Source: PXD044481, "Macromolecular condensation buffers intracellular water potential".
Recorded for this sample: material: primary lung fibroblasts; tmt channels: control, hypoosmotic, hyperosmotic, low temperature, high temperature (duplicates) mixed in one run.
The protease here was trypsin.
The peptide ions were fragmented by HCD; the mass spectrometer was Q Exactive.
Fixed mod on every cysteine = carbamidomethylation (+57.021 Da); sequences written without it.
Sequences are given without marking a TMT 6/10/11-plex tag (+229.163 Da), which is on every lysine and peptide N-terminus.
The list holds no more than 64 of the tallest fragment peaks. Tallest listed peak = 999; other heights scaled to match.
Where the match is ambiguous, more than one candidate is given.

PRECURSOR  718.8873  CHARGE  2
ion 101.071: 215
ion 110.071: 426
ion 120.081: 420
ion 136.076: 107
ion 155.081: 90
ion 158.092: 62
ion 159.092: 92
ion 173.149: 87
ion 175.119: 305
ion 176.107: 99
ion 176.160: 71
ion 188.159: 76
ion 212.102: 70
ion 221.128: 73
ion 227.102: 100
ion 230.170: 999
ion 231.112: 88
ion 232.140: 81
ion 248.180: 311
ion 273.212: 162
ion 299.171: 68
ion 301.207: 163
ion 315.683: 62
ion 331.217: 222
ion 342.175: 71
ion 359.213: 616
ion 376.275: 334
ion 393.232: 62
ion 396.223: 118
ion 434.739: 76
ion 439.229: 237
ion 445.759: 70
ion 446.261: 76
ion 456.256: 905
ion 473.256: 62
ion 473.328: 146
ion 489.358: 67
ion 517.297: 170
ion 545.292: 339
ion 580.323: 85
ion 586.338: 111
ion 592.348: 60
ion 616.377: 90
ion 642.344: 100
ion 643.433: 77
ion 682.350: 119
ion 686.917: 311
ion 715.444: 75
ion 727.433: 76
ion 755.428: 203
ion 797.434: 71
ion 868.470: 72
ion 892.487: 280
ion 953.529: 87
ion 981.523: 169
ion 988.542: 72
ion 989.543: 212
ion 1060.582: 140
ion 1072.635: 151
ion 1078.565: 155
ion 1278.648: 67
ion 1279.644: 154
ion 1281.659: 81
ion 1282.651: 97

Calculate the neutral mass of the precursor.
1435.760 Da, the result of (m/z minus 1.00728) times 2.

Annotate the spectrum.
158.09: y1-NH3, 159.09: immonium W, 175.12: y1, 230.17: cleaved tag, 331.22: a1, 342.18: y3-NH3, 359.21: b1, 439.23: y4-NH3, 456.26: y4, 517.30: a2, 545.29: b2, 642.34: b3, 682.35: y6, 727.43: a4, 755.43: b4, 892.49: y8, 953.53: a6, 981.52: b6

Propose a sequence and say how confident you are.
EWPLPEPPSR, probability 99%

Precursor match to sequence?
The calculated value is m/z 718.8904, and the resulting error is -4.3 ppm.